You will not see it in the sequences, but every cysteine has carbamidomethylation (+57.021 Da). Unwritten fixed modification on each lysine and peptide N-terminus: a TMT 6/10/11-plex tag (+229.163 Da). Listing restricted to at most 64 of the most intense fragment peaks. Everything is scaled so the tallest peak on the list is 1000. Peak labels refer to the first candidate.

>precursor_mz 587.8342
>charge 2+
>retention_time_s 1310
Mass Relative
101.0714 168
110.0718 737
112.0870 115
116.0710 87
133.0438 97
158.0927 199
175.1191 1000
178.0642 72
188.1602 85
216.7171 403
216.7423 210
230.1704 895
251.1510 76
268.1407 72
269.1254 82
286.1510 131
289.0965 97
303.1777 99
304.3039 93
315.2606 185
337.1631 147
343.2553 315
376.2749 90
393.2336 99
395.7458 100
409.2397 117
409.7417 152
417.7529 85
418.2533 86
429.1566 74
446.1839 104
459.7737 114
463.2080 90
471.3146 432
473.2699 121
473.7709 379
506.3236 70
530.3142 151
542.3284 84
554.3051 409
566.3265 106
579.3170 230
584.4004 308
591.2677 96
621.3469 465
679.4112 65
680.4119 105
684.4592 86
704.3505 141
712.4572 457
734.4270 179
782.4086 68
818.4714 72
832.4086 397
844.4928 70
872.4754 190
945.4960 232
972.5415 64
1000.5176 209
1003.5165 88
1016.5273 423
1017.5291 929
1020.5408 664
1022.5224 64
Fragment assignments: imm Q 101.0714, imm R-17 112.0870, imm C(cam) 133.0438, y1-17 158.0927, y1 175.1191, tag ion 230.1704, y2-17 286.1510, y2 303.1777, a1 315.2606, b1 343.2553, y3-17 446.1839, y3 463.2080, b2 471.3146, precursor-17^2 579.3170, b3 584.4004, y4 591.2677, a4 684.4592, y5 704.3505, b4 712.4572, y6 832.4086
What it could be:
* LQLQCQR - 0.99
Formula: C46[13C]4H88N15[15N]O14S
Explained intensity: 40%
Cleavages seen: 6 of 6
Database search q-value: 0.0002
Protein: Scaffold attachment factor B2 (Safb2, A0A8I6AJV7)
Residues: 712-718
Protein's organism: Rattus norvegicus
Neutral mass: 1173.654 Da
Stretches of unproven order: none

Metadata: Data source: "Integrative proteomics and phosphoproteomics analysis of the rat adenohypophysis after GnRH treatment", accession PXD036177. The analysed material came from Rattus norvegicus. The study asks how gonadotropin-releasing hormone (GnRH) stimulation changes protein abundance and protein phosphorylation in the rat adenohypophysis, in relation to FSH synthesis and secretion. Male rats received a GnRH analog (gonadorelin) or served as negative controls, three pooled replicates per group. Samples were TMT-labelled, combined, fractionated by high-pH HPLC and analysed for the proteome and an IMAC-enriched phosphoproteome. The proteins had been digested by trypsin. The mass spectrometer used was Q Exactive HF, with HCD as the fragmentation method.